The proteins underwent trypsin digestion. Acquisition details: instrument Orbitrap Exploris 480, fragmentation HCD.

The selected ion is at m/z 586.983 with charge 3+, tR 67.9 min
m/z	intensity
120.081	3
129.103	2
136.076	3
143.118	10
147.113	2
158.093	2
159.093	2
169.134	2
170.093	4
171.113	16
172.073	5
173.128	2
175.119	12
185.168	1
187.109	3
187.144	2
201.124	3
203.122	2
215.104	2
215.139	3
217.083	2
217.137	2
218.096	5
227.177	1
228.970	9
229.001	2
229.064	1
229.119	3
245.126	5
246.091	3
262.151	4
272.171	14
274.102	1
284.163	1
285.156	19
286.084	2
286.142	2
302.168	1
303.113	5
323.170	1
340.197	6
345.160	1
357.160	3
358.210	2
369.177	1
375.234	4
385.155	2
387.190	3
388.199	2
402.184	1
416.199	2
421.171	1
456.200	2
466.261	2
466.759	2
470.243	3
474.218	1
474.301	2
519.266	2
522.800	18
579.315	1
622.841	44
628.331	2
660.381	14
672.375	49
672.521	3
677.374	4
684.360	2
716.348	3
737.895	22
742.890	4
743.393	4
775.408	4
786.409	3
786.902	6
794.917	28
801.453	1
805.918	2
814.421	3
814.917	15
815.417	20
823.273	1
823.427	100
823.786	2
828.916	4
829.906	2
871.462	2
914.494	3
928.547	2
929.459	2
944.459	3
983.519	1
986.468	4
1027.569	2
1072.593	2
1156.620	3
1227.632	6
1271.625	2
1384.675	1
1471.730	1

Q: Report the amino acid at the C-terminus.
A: It is arginine (R).

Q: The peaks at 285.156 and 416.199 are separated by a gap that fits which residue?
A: A residue mass of 131.040, that of methionine (M), matches the observed gap of 131.043.

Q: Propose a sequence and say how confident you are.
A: IGNMVAELRDWVISR (near certain)

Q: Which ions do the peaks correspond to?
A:
- 143.12: a2
- 158.09: y1-NH3
- 159.09: imm(W)
- 171.11: b2
- 172.07: int GN
- 173.13: int IS-CO
- 175.12: y1
- 201.12: int IS
- 218.10: int NM-CO
- 245.13: y2-NH3
- 246.09: int NM
- 262.15: y2
- 285.16: b3
- 303.11: int GNM
- 345.16: int NMV
- 358.21: y3-NH3
- 375.23: y3
- 388.20: a4
- 402.18: int GNMV
- 416.20: b4
- 466.26: y7²⁺
- 466.76: y7²⁺ M+1
- 474.30: y4
- 522.80: y8²⁺
- 622.84: y10²⁺
- 660.38: y5
- 672.38: y11²⁺
- 737.90: y12²⁺
- 775.41: y6
- 786.41: y13-NH3²⁺
- 794.92: y13²⁺
- 814.42: y14-H2O²⁺
- 814.92: y14-NH3²⁺
- 815.42: y14-NH3²⁺ M+1
- 823.43: y14²⁺
- 1027.57: y8-NH3
- 1156.62: y9-NH3